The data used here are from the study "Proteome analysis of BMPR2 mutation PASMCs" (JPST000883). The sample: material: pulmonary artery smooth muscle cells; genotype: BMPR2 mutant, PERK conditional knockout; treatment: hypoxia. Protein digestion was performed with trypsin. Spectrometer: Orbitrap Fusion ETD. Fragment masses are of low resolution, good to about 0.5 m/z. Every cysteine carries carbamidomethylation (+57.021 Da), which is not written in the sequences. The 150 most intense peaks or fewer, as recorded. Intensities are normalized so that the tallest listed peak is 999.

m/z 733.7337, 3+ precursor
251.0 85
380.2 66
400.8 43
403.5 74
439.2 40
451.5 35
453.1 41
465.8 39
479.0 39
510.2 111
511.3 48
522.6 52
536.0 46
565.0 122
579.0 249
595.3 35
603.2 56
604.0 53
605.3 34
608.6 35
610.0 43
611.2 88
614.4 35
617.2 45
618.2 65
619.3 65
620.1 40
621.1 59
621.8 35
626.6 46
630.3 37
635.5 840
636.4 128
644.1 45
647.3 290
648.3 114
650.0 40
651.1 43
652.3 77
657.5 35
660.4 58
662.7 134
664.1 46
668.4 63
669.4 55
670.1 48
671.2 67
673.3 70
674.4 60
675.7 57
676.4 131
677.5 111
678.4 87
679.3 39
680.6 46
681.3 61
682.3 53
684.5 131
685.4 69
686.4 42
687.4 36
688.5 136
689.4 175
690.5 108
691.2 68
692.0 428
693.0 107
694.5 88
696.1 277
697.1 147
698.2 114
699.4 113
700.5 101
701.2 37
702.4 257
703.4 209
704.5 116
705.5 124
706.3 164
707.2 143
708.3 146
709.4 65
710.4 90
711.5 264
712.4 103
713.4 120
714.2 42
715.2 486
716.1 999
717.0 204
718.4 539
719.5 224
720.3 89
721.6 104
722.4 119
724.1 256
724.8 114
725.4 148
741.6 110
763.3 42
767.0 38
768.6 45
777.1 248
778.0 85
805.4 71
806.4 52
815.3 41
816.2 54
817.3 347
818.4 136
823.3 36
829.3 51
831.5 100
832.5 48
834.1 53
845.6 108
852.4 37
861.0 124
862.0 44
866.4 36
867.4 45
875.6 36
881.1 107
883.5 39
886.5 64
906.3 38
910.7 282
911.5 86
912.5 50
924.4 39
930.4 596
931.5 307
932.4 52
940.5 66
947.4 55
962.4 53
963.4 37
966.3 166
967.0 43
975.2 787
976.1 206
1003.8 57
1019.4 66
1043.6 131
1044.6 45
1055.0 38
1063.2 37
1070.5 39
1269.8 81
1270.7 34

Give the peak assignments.
* 439.2 = y3 +YTR
* 510.2 = y4 +A
* 647.3 = y5 +H
* 718.4 = y6 +A
* 817.3 = y7 +V
* 861.0 = y15 2+
* 910.7 = y16 2+ +V
* 975.2 = y17 2+ +E
* 251.0 = b2 +LH
* 380.2 = b3 +E
* 579.0 = b10 2+
* 692.0 = b12 2+ +LL
* 741.6 = b13 2+ +V
* 777.1 = b14 2+ +A
* 845.6 = b15 2+ +H
* 881.1 = b16 2+ +A
* 630.3 = y5-NH3
* 635.5 = y11 2+ or b11 2+
* 930.4 = y8 or b8
* 1043.6 = y9 or y18 2+
* 1269.8 = y11 or b11
* 511.3 = y4 iso1
* 648.3 = y5 iso1
* 719.5 = y6 iso1
* 818.4 = y7 iso1

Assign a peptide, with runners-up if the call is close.
LHEVGRTHPELLVAHAYTR 0.99

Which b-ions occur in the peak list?
b2, b3, b10, b12, b13, b14, b15 and b16.

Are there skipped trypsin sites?
1, after R6.

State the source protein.
Heme oxygenase 1 (Hmox1, P14901), residues 118 to 136.

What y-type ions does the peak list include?
y3, y4, y5, y6, y7, y15, y16 and y17.